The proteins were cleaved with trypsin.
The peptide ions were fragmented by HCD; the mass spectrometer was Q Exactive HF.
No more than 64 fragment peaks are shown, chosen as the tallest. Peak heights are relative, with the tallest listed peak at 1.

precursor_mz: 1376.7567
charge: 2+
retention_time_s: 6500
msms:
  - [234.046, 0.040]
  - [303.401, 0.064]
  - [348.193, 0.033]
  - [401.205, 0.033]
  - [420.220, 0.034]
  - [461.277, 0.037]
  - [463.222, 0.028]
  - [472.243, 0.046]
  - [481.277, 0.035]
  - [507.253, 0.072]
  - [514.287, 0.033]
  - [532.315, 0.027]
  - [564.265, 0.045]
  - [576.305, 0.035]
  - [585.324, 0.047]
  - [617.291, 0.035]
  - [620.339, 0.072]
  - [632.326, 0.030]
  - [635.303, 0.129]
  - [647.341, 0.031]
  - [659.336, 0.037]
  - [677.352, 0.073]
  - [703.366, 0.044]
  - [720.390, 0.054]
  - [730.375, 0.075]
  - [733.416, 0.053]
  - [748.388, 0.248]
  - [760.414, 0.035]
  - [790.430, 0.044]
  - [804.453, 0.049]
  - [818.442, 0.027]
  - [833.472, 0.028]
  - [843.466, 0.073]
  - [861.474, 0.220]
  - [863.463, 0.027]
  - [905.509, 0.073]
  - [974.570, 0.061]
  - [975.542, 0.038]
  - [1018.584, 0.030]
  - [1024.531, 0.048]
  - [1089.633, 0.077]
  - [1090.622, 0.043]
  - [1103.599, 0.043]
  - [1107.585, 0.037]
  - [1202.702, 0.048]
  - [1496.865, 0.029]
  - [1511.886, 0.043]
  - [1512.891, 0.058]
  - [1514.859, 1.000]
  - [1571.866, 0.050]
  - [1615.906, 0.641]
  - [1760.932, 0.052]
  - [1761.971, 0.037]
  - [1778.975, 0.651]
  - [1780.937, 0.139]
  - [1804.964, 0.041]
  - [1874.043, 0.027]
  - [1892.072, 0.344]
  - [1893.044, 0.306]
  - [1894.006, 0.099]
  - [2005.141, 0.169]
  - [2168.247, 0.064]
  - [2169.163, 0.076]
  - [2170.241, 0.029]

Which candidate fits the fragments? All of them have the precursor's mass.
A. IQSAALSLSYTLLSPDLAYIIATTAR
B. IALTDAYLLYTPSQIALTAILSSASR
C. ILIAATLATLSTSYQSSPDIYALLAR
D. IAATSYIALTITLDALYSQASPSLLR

Answer: B (IALTDAYLLYTPSQIALTAILSSASR).

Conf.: almost certain, 99%
Matched peaks:
| m/z | ion |
|---|---|
| 420.220 | y4 |
| 507.253 | y5 |
| 620.339 | y6 |
| 733.416 | y7 |
| 804.453 | y8 |
| 905.509 | y9 |
| 1018.584 | y10 |
| 1089.633 | y11 |
| 1202.702 | y12 |
| 1514.859 | y15 |
| 1615.906 | y16 |
| 1778.975 | y17 |
| 1892.072 | y18 |
| 2005.141 | y19 |
| 514.287 | b5 |
| 585.324 | b6 |
| 748.388 | b7 |
| 861.474 | b8 |
| 974.570 | b9 |
| 1496.865 | y15-18 |
| 1760.932 | y17-18 |
| 1761.971 | y17-17 |
| 1874.043 | y18-18 |
| 730.375 | b7-18 |
| 843.466 | b8-18 |
| 720.390 | a7 |
| 348.193 | internal-AYL |
| 401.205 | internal-ALTD |
| 461.277 | internal-AYLL |
| 463.222 | internal-DAYL |